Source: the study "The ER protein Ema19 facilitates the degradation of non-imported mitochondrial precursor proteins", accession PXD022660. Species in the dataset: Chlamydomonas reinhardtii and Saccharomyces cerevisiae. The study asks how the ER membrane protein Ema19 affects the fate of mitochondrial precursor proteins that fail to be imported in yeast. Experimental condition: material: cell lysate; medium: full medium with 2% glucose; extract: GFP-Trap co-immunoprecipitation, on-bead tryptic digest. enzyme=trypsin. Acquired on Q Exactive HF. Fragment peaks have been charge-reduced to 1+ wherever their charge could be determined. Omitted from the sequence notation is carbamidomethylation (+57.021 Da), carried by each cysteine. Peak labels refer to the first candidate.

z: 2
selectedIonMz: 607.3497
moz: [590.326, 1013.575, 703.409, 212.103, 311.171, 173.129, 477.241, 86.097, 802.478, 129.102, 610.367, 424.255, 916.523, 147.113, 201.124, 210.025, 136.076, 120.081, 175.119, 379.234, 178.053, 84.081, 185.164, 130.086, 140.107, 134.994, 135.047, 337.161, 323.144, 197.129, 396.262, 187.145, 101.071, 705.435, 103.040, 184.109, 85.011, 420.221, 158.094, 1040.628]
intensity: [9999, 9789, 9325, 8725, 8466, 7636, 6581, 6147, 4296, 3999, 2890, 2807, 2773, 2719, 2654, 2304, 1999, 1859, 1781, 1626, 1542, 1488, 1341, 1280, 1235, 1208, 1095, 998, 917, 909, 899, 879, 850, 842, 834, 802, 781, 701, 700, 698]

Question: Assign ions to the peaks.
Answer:
* 175.119 = y1
* 420.221 = y4
* 477.241 = y5
* 590.326 = y6
* 703.409 = y7
* 802.478 = y8
* 916.523 = y9
* 1013.575 = y10
* 201.124 = b2
* 158.094 = y1-NH3
* 173.129 = a2
* 184.109 = int(PN-CO)
* 197.129 = int(VP)
* 212.103 = int(PN)
* 311.171 = int(VPN)
* 424.255 = int(PNVI)
* 86.097 = immonium L/I

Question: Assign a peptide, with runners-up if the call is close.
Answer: TVPNVIIGGTSR (very strong, 99%)

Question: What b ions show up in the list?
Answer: b2.

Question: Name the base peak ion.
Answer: You are looking at y6 at m/z 590.326, which corresponds to the last 6 residues (IGGTSR), charge 1+.

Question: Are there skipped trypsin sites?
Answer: None were missed.